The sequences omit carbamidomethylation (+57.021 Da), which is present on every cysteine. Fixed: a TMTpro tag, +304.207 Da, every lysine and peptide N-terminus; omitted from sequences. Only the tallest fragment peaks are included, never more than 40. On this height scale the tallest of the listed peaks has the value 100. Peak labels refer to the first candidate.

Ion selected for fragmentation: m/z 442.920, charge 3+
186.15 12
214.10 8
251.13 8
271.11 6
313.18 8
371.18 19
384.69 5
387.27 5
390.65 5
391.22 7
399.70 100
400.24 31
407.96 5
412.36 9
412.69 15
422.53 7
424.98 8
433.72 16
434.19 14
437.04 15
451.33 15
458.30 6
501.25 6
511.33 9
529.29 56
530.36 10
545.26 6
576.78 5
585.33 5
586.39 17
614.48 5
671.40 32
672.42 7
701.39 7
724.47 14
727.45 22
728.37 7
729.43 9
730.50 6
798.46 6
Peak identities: 371.18 b4^2 | 387.27 y3 | 399.70 y7^2 | 437.04 parent-H2O^3 | 458.30 y4 | 501.25 a2 | 511.33 b2-H2O | 529.29 b2 | 530.36 b2 iso1 | 576.78 b8^2 | 586.39 y5 | 701.39 y6 | 798.46 y7
Candidate sequences: {"SHPDQALVR": "very strong, 99%"}
Theoretical neutral mass: 1325.7376 Da; Intensity explained: 47%; Protein: Uncharacterized protein (KY5_1257, A0A291Q445); Neutral mass: 1325.738 Da

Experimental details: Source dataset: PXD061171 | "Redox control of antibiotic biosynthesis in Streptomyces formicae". Species sampled: Streptomyces formicae. Protease used: trypsin. Fragmentation by CID; spectra measured on Orbitrap Eclipse. Low-resolution MS/MS; allow 0.5 m/z on fragment masses.